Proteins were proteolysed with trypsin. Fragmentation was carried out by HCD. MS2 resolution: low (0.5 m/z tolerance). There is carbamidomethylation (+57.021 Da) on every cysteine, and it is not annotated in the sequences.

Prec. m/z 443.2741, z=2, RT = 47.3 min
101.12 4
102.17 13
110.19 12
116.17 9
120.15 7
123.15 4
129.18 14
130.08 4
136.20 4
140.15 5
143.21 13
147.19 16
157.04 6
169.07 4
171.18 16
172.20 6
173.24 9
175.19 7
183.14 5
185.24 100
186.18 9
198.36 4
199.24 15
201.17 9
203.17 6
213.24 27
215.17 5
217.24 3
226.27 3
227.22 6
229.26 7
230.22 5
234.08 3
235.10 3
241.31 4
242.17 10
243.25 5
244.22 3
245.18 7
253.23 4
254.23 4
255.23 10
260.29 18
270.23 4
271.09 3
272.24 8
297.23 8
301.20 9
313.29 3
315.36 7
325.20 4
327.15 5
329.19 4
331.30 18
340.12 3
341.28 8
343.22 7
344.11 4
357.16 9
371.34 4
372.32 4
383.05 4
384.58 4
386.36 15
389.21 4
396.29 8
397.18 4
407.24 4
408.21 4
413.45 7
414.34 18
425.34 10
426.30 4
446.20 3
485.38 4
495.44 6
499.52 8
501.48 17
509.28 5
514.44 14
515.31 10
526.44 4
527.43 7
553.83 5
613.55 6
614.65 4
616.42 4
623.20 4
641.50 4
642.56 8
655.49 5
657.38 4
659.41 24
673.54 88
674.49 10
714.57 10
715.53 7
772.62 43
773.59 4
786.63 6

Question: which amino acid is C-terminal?
Lysine (K)

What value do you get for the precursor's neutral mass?
Take the m/z, subtract 1.00728, multiply what remains by 2, and you get 884.534 Da.

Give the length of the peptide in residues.
Its length is 9 residues.

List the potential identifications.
{"IVGDGIAIK": "very likely, 90%", "SPSIQLIK": "long shot, 5%"}
Different peptides fit this precursor.

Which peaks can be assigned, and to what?
129.18,y1-H2O+
147.19,y1+
185.24,a2+
213.24,b2+
242.17,a3+ or y2-H2O+
260.29,y2+
270.23,b3+
313.29,y3-H2O+
331.30,y3+
414.34,a5+
501.48,y5+
616.42,y6+
655.49,y7-H2O+
673.54,y7+
674.49,y7+ iso1
772.62,y8+
773.59,y8+ iso1

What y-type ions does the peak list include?
y1, y2, y3, y5, y6, y7 and y8.